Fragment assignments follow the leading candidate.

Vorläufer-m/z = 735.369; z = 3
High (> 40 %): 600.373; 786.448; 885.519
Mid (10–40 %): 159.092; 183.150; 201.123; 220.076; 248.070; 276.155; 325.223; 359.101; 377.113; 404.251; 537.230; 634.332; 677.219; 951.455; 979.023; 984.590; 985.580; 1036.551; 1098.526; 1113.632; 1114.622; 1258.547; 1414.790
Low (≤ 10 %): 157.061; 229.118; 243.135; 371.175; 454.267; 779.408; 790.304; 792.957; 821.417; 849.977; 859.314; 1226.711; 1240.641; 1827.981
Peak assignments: y2 (276.155), y3 (404.251), y5 (600.373), y6 (786.448), y7 (885.519), y8 (984.590), y9 (1113.632), y10 (1226.711), y12 (1414.790), y14(2+) (792.957), y15(2+) (849.977), y16 (1827.981), y17(2+) (979.023), b2 (248.070), b3 (377.113), b6 (677.219), b7 (790.304), b3-H2O (359.101), a2 (220.076), internal-IS (201.123), internal-EV (229.118), internal-LE (243.135), internal-PVK (325.223), internal-PVKE (454.267), imm W (159.092)
Assignment: C[Carbamidomethyl]SEENGISTLEVVWPVKEK
Confidence: 99%
Modifications: carbamidomethylation on C1 | Intensity explained: 71% | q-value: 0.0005 | Organism: Nematostella vectensis | Precursor neutral mass: 2203.085 Da | Order taken from the database: C1-S2, S8-T9, P15-V16, E18-K19

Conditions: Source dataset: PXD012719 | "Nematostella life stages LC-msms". Sample: Nematostella vectensis. The protein sample was treated with trypsin for digestion. MS instrument: Q Exactive. The peak lists were processed by MaxQuant, which moves fragments of known charge to their 1+ m/z.